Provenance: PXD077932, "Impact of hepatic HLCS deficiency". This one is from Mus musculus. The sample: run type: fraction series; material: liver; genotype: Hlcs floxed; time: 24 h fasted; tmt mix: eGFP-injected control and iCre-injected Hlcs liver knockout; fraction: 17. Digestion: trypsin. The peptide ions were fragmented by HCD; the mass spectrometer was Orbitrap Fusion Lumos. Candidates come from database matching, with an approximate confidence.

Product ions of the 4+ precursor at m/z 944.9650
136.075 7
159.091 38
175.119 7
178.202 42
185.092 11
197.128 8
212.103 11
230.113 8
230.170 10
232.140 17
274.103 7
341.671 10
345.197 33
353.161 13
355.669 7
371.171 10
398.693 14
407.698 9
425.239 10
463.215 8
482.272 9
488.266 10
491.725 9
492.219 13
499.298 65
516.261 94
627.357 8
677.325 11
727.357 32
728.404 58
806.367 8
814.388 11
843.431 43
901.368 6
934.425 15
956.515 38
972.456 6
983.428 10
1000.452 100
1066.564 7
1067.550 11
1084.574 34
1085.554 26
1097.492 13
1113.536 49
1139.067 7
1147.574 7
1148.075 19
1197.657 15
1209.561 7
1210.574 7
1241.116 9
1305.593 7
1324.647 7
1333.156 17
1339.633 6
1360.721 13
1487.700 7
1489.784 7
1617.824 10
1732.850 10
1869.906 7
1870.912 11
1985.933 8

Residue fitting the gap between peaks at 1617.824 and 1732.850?
Here the gap is 115.026, a match for aspartate (D) with its residue mass of 115.027.

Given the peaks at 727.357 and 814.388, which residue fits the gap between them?
The residue mass of serine (S) is 87.032, which matches the gap of 87.031.

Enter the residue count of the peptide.
32 residues.

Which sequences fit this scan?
{"[TMT6plex]-N[Deamidated]GNPNSEGLPSWPVLDHDEQYLQLDTQPAVGR": "confident, 98%"}

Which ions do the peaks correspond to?
b8 at 1000.45; b3 at 516.26; y5 at 499.30; y7 at 728.40; b9 at 1113.54; y8 at 843.43; imm W at 159.09; y9 at 956.52; y10 at 1084.57; b1 at 345.20; b5 at 727.36; y2 at 232.14; y11 at 1197.66; y12 at 1360.72; internal PSW-H2O at 353.16; internal PS at 185.09; internal PVLDHD at 677.33; y10-NH3 at 1067.55; b6 at 814.39; y16 13C at 1870.91; internal NP at 212.10; internal PSW at 371.17; cleaved tag at 230.17; a3 at 488.27; b8-NH3 at 983.43; y15 at 1732.85; y14 at 1617.82; internal PVLD at 425.24; y5-NH3 at 482.27; internal TQ at 230.11; y6 at 627.36; internal PV at 197.13; y1 at 175.12; internal SEG at 274.10; y10-H2O at 1066.56; y16 at 1869.91; y20-NH3²⁺ at 1139.07; imm Y at 136.08; y20²⁺ at 1147.57; a8 at 972.46

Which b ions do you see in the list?
b1, b3, b5, b6, b8 and b9.

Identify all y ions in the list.
y1, y2, y5, y6, y7, y8, y9, y10, y11, y12, y14, y15, y16 and y20.

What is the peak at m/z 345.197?
That's b1 at m/z 345.197, in other words the first residue (N), charge 1+.

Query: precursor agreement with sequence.
The calculated value is m/z 944.9643, and the resulting error is +0.7 ppm.